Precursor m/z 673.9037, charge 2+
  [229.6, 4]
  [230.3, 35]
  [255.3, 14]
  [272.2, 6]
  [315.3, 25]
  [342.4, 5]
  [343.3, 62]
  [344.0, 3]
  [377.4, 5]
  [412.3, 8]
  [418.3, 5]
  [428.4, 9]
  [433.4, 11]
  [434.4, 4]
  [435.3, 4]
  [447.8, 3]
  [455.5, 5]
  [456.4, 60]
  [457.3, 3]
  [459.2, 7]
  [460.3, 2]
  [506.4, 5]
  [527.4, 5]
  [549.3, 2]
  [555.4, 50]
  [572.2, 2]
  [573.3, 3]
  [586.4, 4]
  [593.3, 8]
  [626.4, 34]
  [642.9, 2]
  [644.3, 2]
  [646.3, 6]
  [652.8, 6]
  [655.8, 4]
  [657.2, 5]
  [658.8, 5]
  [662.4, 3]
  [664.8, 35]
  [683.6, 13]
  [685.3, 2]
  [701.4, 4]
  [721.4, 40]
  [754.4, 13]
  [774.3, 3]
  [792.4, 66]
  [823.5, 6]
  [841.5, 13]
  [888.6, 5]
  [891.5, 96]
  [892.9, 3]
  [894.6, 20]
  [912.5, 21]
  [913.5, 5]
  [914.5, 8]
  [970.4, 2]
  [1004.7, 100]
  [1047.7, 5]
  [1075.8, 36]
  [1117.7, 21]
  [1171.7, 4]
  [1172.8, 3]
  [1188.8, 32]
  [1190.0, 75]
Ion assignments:
272.2: y2
435.3: y3
506.4: y4
593.3: y5
721.4: y7
792.4: y8
891.5: y9
1004.7: y10
343.3: b1
456.4: b2
555.4: b3
626.4: b4
683.6: b5
754.4: b6
841.5: b7
912.5: b8
1075.8: b9
255.3: y2-NH3
418.3: y3-NH3
774.3: y8-H2O
823.5: b7-H2O
894.6: b8-H2O
315.3: a1
428.4: a2
527.4: a3
1047.7: a9
664.8: p-H2O++
457.3: b2 M+1
913.5: b8 M+1
Rank 1: [+229.1629]-LIVAGASAYPR (prob. 99%)
Modified residues: a TMT 6/10/11-plex tag on the N-terminus | Formula: C59[13C]4H104N15[15N]O16 | Precursor error: +0.6 ppm | Backbone bonds with an ion: 9 of 10 | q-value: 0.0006 | Protein: Serine hydroxymethyltransferase (PAPYR_1430, M4QUY1) | Order not shown by the fragments: P10-R11

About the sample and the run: The material is from Paratrimastix pyriformis. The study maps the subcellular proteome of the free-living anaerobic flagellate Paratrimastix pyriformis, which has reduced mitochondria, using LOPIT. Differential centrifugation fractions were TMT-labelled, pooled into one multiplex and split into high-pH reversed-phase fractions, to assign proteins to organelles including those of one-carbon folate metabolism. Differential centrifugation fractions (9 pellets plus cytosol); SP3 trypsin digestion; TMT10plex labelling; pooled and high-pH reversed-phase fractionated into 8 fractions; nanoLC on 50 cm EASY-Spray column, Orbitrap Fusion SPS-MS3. Digestion protease: trypsin. Instrument and fragmentation method: Orbitrap Fusion, CID. Fragment tolerance: 0.5 m/z.